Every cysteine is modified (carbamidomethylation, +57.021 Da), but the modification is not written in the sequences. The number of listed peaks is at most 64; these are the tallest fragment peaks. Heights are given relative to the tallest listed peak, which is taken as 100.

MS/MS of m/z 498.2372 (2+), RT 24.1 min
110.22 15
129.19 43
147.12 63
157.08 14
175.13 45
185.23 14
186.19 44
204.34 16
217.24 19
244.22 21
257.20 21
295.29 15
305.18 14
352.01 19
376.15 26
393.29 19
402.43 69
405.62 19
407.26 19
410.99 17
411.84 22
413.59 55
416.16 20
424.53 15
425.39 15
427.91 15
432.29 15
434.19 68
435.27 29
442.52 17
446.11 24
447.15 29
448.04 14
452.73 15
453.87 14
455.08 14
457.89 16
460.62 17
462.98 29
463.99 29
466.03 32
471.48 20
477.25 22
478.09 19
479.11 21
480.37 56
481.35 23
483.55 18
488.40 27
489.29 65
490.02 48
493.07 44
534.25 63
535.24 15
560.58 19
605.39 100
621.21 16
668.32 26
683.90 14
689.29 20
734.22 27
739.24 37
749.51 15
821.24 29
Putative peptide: SSSEASAAASK, 99%
Chemical formula: C38H66N12O19 | Intensity explained: 33% | Bonds covered: 7 of 10 | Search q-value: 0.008 | Protein's organism: Mus musculus | Observed mass: 994.460 Da | Stretches of unproven order: A9-K11
Assigned peaks: y_3 at 305.18, y_4 at 376.15, y_5 at 447.15, y_6 at 534.25, y_7 at 605.39, y_8 at 734.22, y_9 at 821.24, b_2 at 175.13, y_1-H2O at 129.19, b_2-H2O at 157.08, y_1 or a_2 at 147.12, precursor-H2O²⁺ at 489.29, precursor-NH3²⁺ at 490.02, y_6 13C at 535.24

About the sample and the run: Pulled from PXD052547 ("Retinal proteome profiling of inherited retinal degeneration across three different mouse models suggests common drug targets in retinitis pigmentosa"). Sample species: Mus musculus. Experimental condition: material: retina; genotype: RhoP23H/WT heterozygous; health: retinitis pigmentosa model (autosomal dominant). Digestion protease: trypsin. Instrument = Orbitrap Fusion Lumos; fragmentation = HCD. Expect fragment mass errors of up to 0.5 m/z.